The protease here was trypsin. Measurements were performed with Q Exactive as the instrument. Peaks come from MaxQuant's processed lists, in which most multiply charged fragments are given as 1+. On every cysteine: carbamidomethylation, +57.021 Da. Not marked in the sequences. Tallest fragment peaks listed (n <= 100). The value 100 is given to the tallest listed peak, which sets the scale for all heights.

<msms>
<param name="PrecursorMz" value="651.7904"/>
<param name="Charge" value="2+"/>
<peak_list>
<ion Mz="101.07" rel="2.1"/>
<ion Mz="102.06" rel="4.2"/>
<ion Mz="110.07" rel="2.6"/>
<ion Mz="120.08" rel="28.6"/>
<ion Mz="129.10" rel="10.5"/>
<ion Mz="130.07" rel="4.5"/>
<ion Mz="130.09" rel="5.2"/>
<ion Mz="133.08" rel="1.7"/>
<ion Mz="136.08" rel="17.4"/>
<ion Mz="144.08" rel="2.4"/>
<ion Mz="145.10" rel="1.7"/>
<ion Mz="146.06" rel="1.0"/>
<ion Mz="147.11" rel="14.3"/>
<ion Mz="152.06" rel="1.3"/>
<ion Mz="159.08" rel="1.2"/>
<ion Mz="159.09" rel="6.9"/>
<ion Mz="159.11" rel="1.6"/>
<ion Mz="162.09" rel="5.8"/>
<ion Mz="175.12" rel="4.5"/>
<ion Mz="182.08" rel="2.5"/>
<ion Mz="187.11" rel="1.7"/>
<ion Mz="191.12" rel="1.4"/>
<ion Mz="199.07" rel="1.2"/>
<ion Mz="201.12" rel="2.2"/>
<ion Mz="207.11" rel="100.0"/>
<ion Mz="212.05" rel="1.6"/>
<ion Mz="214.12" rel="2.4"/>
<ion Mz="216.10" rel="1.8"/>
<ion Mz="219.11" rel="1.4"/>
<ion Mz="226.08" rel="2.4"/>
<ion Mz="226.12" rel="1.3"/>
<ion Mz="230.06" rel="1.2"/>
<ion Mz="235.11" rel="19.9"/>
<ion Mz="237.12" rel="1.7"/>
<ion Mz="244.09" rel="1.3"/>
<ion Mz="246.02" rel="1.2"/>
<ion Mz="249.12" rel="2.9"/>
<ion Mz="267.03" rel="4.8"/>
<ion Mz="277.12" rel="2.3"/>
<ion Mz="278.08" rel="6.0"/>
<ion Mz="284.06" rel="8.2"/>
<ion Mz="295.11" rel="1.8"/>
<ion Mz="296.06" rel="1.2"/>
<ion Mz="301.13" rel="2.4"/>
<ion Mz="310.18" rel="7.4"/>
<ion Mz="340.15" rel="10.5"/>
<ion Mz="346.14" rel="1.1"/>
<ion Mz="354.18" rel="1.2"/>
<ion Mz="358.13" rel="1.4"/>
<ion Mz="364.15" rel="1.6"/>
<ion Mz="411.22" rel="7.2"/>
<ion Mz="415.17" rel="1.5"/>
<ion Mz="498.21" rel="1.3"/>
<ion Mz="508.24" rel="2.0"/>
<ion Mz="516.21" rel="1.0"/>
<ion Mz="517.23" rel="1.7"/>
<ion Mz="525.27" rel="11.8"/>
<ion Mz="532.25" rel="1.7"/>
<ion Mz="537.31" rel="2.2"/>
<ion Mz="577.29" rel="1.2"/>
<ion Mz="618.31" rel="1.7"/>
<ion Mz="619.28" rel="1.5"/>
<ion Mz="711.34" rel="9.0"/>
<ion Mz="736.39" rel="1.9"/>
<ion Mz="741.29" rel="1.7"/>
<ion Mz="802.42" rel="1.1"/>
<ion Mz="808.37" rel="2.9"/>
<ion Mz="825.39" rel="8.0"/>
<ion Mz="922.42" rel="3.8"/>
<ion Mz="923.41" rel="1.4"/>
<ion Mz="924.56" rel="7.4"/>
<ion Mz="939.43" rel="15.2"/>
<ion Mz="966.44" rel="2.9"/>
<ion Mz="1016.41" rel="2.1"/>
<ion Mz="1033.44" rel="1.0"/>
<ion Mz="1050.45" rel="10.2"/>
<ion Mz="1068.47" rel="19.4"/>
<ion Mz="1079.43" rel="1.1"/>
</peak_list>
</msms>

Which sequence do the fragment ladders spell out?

The precursor, m/z 651.7904 with charge state 2+, has neutral mass 1301.566 Da.

From the C-terminus, the y series, with water plus one proton (19.018) as its origin:
y1 147.11: +128.09 = K
y2 310.18: +163.07 = Y
y3 411.22: +101.04 = T
y4 525.27: +114.05 = N
y5 711.34: +186.07 = W
y6 825.39: +114.05 = N
y7 939.43: +114.04 = N
y8 1068.47: +129.04 = E
Difference between MH+ and the last y ion: 234.10 = maybe A + Y, or F + S, or H + P; order not shown

In the b series, reading runs from the N-terminus and begins at a proton (1.007):
b2 235.11: +234.10 = maybe A + Y, or F + S, or H + P; order not shown
b3 364.15: +129.04 = E

Reading, N- to C-terminus: <234.10>ENNWNTYK (unresolved stretches are given as masses).

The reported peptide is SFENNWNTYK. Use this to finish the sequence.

SF accounts for the 234.10 gap (calc. 234.100).
Its calculated mass is 1301.568 Da, and the precursor gives 1301.566.

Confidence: 0.99
Fragment matches:
y1 +K 147.11
y2 +Y 310.18
y3 +T 411.22
y4 +N 525.27
y5 +W 711.34
y6 +N 825.39
y7 +N 939.43
y8 +E 1068.47
b2 +SF 235.11
b3 +E 364.15
y1-H2O 129.10
y1-NH3 130.09
y4-NH3 508.24
y6-NH3 808.37
b3-H2O 346.14
a2 207.11
int. NT 216.10
int. EN-H2O 226.08
int. EN 244.09
int. FE-CO 249.12
int. FE 277.12
int. NW 301.13
int. ENN 358.13
int. NNW 415.17
imm(E) 102.06
imm(F) 120.08
imm(Y) 136.08
imm(W) 159.09